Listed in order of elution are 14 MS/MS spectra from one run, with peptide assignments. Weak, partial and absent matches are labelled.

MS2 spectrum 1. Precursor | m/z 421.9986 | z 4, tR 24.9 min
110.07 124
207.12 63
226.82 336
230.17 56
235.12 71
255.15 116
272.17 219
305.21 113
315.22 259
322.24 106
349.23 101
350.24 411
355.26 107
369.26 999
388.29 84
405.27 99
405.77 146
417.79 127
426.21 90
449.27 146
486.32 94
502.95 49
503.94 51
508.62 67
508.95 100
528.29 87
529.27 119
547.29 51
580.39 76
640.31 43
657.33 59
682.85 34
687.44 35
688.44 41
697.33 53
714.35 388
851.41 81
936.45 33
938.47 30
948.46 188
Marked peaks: 272.17 y2 +PR | 529.27 y4 +QQ(deam) | 657.33 y5 +Q | 714.35 y6 +G | 851.41 y7 +H | 426.21 y7++ | 948.46 y8 +P | 369.26 b1++ +(tmtpro)-K(tmtpro) | 417.79 b2++ +P | 486.32 b3++ +H | 255.15 y2-NH3 | 640.31 y5-NH3 | 697.33 y6-NH3 | 207.12 int. PH-CO | 235.12 int. PH | 110.07 imm. H | 305.21 intact tag
Candidates:
1. (tmtpro)-K(tmtpro)PHGQQQ(deam)PR (0.45)
2. (tmtpro)-K(tmtpro)PHGQQ(deam)QPR (0.30)
3. (tmtpro)-K(tmtpro)PHGQ(deam)QQPR (0.20)
Same sequence; the site is what is uncertain.
Taxon: Bdellovibrio bacteriovorus; Measured neutral mass: 1683.965 Da

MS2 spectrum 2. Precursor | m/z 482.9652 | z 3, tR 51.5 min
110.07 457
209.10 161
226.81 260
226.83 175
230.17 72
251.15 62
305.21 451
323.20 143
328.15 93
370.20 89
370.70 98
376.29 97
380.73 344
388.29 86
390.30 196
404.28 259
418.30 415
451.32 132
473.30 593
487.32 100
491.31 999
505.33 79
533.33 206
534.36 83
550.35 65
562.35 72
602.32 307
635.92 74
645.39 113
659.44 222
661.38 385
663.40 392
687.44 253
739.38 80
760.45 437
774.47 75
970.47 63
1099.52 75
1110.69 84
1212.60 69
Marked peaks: 451.32 y1 +K(tmtpro) | 534.36 y2 +T(-h2o) | 663.40 y3 +E | 760.45 y4 +P | 380.73 y4++ | 404.28 b1 +(tmtpro)-V | 491.31 b2 +S | 687.44 b4 +PV | 645.39 y3-H2O | 323.20 y3-H2O++ | 473.30 b2-H2O | 376.29 a1 | 659.44 a4 | 305.21 intact tag
Candidates:
1. (tmtpro)-VSPVPET(-h2o)K(tmtpro) (0.80)
2. (tmtpro)-VSPVPE(-h2o)TK(tmtpro) (0.05)
Same sequence; the site is what is uncertain.
Taxon: Bdellovibrio bacteriovorus; Measured neutral mass: 1445.874 Da

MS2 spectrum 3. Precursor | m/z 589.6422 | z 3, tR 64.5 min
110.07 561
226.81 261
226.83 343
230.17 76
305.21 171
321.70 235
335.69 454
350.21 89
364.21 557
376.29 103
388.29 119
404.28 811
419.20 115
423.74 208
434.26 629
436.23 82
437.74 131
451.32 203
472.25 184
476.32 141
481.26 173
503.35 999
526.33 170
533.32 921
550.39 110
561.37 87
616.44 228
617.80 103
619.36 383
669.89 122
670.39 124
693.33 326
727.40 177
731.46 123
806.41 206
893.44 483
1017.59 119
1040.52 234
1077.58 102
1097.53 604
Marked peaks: 436.23 y3 +W(kyn)AR | 693.33 y5 +QE | 806.41 y6 +I | 893.44 y7 +S | 1040.52 y8 +F | 1097.53 y9 +G | 617.80 y10++ +H | 434.26 b1 +(tmtpro)-E | 533.32 b2 +V | 670.39 b3 +H | 335.69 b3++ | 727.40 b4 +G | 364.21 b4++ | 437.74 b5++ +F | 481.26 b6++ +S | 419.20 y3-NH3 | 472.25 b6-H2O++ | 110.07 imm. H | 305.21 intact tag
Candidates:
1. (tmtpro)-EVHGFSIQEW(kyn)AR (0.85)
Mass error: -1.4 ppm; Taxon: Bdellovibrio bacteriovorus; Measured neutral mass: 1765.905 Da

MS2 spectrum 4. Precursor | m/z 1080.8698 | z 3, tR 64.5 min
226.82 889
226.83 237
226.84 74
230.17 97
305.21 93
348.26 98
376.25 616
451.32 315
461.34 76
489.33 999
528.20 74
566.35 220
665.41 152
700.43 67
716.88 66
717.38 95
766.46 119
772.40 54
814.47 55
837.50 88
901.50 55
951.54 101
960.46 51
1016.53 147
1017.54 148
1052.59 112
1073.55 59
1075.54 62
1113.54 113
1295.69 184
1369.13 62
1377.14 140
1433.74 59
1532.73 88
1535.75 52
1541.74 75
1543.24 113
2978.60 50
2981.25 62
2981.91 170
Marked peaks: 451.32 y1 +K(tmtpro) | 566.35 y2 +D | 665.41 y3 +V | 766.46 y4 +T | 837.50 y5 +A | 951.54 y6 +N | 1052.59 y7 +T | 1295.69 y9 +GW | 716.88 y10++ +H | 376.25 b1 +(tmtpro)-A | 489.33 b2 +I | 700.43 b4 +PN | 814.47 b5 +N | 901.50 b6 +S | 1016.53 b7 +N(deam) | 1073.55 b8 +G | 348.26 a1 | 461.34 a2 | 528.20 int. PNNSN(deam) | 305.21 intact tag | 717.38 y10++ M+1 | 1017.54 b7 M+1
Candidates:
1. (tmtpro)-AIPNNSN(deam)GWSGQNYHGWTNATVDK(tmtpro) (0.90)
Mass error: -0.2 ppm; Taxon: Bdellovibrio bacteriovorus; Measured neutral mass: 3239.588 Da

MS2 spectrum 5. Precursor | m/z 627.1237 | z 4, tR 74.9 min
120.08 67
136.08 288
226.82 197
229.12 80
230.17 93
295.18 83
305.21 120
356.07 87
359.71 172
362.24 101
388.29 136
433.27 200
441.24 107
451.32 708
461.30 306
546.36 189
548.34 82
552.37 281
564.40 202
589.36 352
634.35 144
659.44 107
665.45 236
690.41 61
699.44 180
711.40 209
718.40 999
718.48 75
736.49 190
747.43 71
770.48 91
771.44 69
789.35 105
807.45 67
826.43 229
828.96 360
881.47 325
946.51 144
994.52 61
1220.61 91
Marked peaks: 451.32 y1 +K(tmtpro) | 564.40 y2 +L | 665.45 y3 +T | 736.49 y4 +A | 362.24 b1 +(tmtpro)-G | 461.30 b2 +V | 589.36 b3 +Q | 718.40 b4 +E | 946.51 b6 +ID | 771.44 b8++ +YK(tmtpro) | 828.96 b9++ +D | 718.48 y4-H2O | 690.41 a4 | 229.12 int. ID | 548.34 int. K(tmtpro)D | 711.40 int. DYK(tmtpro) | 826.43 int. DYK(tmtpro)D | 136.08 imm. Y | 305.21 intact tag
Candidates:
1. (tmtpro)-GVQEIDYK(tmtpro)DIATLK(tmtpro) (0.99)
Mass error: -0.6 ppm; Measured neutral mass: 2504.466 Da; Specificity: one end was not made by the enzyme

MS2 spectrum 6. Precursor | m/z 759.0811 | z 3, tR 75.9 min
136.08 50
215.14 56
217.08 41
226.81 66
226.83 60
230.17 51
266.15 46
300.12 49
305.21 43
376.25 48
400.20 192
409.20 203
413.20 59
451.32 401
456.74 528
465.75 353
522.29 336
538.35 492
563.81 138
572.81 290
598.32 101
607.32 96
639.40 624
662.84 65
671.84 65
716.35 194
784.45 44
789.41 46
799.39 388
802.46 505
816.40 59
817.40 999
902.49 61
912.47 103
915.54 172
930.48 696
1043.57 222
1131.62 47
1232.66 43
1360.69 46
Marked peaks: 451.32 y1 +K(tmtpro) | 538.35 y2 +S | 639.40 y3 +T | 802.46 y4 +Y | 915.54 y5 +L | 1131.62 y7 +SE | 1232.66 y8 +T | 376.25 b1 +(tmtpro)-A | 716.35 b5 | 817.40 b6 +T | 930.48 b7 +I | 1043.57 b8 +L | 1360.69 b11 +TSE | 784.45 y4-H2O | 799.39 b6-H2O | 912.47 b7-H2O | 789.41 a6 | 902.49 a7 | 215.14 int. TI | 217.08 int. SE | 136.08 imm. Y | 305.21 intact tag
Candidates:
1. (tmtpro)-AGN(-nh3)GETILTSELYTSK(tmtpro) (0.70)
Measured neutral mass: 2274.221 Da

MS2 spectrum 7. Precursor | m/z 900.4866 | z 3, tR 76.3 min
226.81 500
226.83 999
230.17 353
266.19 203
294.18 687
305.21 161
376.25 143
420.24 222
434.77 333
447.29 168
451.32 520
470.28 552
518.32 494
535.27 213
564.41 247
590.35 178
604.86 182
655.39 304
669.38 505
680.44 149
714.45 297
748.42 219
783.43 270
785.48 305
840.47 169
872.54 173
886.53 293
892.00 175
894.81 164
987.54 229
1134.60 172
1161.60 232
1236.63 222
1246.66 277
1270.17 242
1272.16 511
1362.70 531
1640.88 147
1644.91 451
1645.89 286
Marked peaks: 655.39 y6 | 840.47 y8 +GQ | 987.54 y9 +F | 1134.60 y10 +F | 1362.70 y12 +PM | 420.24 b1 +(tmtpro)-N(deam) | 535.27 b2 +D | 604.86 b5++ +QLK(tmtpro) | 669.38 b6++ +E | 894.81 precursor-NH3+++ | 305.21 intact tag
Candidates:
1. (tmtpro)-N(deam)DQLK(tmtpro)EPMFFGQPVNVAR (0.95)
Mass error: -0.7 ppm; Measured neutral mass: 2698.438 Da

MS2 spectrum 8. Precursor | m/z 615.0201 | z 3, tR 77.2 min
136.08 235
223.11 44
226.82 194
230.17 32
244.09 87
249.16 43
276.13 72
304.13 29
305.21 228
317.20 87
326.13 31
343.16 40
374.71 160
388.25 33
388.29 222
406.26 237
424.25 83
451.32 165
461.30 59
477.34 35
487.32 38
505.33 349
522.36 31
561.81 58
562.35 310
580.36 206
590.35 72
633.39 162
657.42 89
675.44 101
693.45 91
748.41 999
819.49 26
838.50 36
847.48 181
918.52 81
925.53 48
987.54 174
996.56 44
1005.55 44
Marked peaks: 451.32 y1 +K(tmtpro) | 562.35 y2 +E(-h2o) | 675.44 y3 +L | 838.50 y4 +Y | 925.53 y5 +S | 996.56 y6 +A | 406.26 b1 +(tmtpro)-T | 505.33 b2 +V | 633.39 b3 +Q | 748.41 b4 +D | 847.48 b5 +V | 918.52 b6 +A | 1005.55 b7 +S | 657.42 y3-H2O | 487.32 b2-H2O | 987.54 b7-H2O | 477.34 a2 | 819.49 a5 | 244.09 int. QD | 343.16 int. VQD | 136.08 imm. Y | 305.21 intact tag
Candidates:
1. (tmtpro)-TVQDVASYLE(-h2o)K(tmtpro) (0.50)
2. (tmtpro)-TVQDVAS(-h2o)YLEK(tmtpro) (0.15)
Same sequence; the site is what is uncertain.
Measured neutral mass: 1842.038 Da

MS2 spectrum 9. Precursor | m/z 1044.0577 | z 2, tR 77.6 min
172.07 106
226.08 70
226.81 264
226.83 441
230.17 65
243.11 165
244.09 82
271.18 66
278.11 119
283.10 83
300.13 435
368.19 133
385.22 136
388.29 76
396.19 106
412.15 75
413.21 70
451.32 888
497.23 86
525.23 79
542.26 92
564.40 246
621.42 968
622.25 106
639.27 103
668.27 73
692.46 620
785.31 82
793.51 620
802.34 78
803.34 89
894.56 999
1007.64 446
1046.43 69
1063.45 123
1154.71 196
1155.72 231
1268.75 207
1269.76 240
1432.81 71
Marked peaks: 451.32 y1 +K(tmtpro) | 564.40 y2 +L | 621.42 y3 +G | 692.46 y4 +A | 793.51 y5 +T | 894.56 y6 +T | 1007.64 y7 +I | 1154.71 y8 +F | 1268.75 y9 +N | 172.07 b2 +NG | 243.11 b3 +A | 300.13 b4 +G | 413.21 b5 +I | 542.26 b6 +E | 226.08 b3-NH3 | 283.10 b4-NH3 | 396.19 b5-NH3 | 525.23 b6-NH3 | 639.27 b7-NH3 | 802.34 b8-NH3 | 1063.45 b10-NH3 | 385.22 a5 | 244.09 int. EN | 278.11 int. NY | 1269.76 y9 M+1
Candidates:
1. NGAGIENYNFITTAGLK(tmtpro) (0.99)
Mass error: -0.5 ppm; Measured neutral mass: 2086.101 Da

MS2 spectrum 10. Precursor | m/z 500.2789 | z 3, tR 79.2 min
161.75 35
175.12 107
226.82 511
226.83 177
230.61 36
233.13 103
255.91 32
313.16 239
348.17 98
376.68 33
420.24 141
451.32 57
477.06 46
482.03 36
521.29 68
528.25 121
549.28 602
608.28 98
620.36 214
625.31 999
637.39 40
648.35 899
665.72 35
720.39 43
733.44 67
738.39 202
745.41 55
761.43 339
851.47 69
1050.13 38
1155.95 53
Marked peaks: 175.12 y1 +R | 528.25 y3 +YW(kyn) | 625.31 y4 +P | 313.16 y4++ | 738.39 y5 +L | 851.47 y6 +I | 420.24 b1 +(tmtpro)-D | 549.28 b2 +E | 648.35 b3 +V | 761.43 b4 +I | 348.17 y2-NH3 | 608.28 y4-NH3 | 521.29 a2 | 620.36 a3 | 733.44 a4
Candidates:
1. (tmtpro)-DEVILPYW(kyn)R (0.90)
Mass error: -0.2 ppm; Measured neutral mass: 1497.815 Da

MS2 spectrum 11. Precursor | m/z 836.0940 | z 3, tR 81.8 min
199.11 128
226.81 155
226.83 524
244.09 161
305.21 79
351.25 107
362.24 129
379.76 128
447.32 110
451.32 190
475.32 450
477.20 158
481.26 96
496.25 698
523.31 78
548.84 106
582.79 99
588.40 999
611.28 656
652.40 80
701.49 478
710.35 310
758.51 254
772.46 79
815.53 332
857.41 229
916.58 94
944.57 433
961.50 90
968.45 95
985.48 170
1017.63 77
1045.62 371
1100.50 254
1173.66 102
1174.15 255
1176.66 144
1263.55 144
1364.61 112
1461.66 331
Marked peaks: 496.25 y4 | 611.28 y5 +N(deam) | 710.35 y6 +V | 857.41 y7 +F | 985.48 y8 +Q | 1100.50 y9 +D | 1263.55 y10 +Y | 1364.61 y11 +T | 1461.66 y12 +P | 362.24 b1 +(tmtpro)-G | 475.32 b2 +I | 588.40 b3 +L | 701.49 b4 +L | 758.51 b5 +G | 815.53 b6 +G | 944.57 b7 +E | 1045.62 b8 +T | 968.45 y8-NH3 | 447.32 a2 | 916.58 a7 | 1017.63 a8 | 199.11 int. TP | 244.09 int. DQ | 477.20 int. PTYD | 305.21 intact tag
Candidates:
1. (tmtpro)-GILLGGETPTYDQFVN(deam)GTYR (0.99)
Mass error: -4.4 ppm; Taxon: Bdellovibrio bacteriovorus; Measured neutral mass: 2505.260 Da

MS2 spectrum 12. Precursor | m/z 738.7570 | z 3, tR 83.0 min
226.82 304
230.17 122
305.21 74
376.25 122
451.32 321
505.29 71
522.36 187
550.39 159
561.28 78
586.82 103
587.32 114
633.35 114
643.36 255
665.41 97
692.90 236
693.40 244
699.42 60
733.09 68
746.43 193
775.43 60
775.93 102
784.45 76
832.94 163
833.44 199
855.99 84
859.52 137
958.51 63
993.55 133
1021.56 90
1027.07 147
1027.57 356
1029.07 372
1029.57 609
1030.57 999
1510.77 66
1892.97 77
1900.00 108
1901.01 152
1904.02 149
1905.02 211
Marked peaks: 451.32 y1 +K(tmtpro) | 550.39 y2 +V | 665.41 y3 +D | 958.51 y6 +GVD(na) | 376.25 b1 +(tmtpro)-A | 505.29 b2 +E | 633.35 b4 +GA | 746.43 b5 +L | 859.52 b6 +L | 733.09 precursor-NH3+++ | 305.21 intact tag
Candidates:
1. (tmtpro)-AEGALLINAVGVDDVK(tmtpro) with a sodium ion in place of a proton (+21.982 Da) (unlocalised) (0.90)
Measured neutral mass: 2213.249 Da

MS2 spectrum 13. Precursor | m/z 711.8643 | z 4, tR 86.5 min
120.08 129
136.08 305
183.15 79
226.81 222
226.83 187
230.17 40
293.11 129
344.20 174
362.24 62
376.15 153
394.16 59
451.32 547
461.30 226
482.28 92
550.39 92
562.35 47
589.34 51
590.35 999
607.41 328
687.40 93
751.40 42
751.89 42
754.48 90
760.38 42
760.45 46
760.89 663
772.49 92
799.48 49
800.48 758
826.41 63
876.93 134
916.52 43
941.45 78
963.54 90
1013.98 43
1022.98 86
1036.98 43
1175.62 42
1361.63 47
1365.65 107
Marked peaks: 451.32 y1 +K(tmtpro) | 550.39 y2 +V | 607.41 y3 +G | 754.48 y4 +F | 760.89 y11++ | 826.41 y12++ +M | 876.93 y13++ +T | 941.45 y14++ +E | 1022.98 y15++ +Y | 362.24 b1 +(tmtpro)-G | 461.30 b2 +V | 590.35 b3 +E | 687.40 b4 +P | 800.48 b5 +I | 963.54 b6 +Y | 751.89 y11-H2O++ | 1013.98 y15-H2O++ | 1175.62 b8-H2O | 562.35 a3 | 772.49 a5 | 293.11 int. YE | 376.15 int. YET-H2O | 394.16 int. YET | 120.08 imm. F | 136.08 imm. Y
Candidates:
1. (tmtpro)-GVEPIYETMPGWSESTFGVK(tmtpro) with a sodium ion in place of a proton (+21.982 Da); the site is not settled (0.90)
Measured neutral mass: 2843.428 Da

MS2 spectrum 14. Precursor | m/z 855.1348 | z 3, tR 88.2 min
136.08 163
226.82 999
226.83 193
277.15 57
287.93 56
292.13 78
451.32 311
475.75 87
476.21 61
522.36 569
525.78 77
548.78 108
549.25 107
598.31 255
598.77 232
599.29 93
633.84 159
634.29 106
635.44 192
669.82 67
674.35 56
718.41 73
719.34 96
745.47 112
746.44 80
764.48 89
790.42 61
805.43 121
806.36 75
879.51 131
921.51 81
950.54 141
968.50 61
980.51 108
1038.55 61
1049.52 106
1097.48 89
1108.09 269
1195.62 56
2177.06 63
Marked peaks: 451.32 y1 +K(tmtpro) | 522.36 y2 +A | 635.44 y3 +I | 764.48 y4 +E | 879.51 y5 +D | 950.54 y6 +A | 718.41 b4 | 805.43 b5 +S | 968.50 b6 +Y | 1195.62 b8 +QV | 136.08 imm. Y
Candidates:
1. (tmtpro)-VQN(deam)ASYQVAAYLADEIAK(tmtpro) (0.60)
2. (tmtpro)-VQ(deam)NASYQVAAYLADEIAK(tmtpro) (0.35)
Same sequence; the site is what is uncertain.
Measured neutral mass: 2562.383 Da

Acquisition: The sample was digested using trypsin. The measurements were made on Orbitrap Fusion Lumos.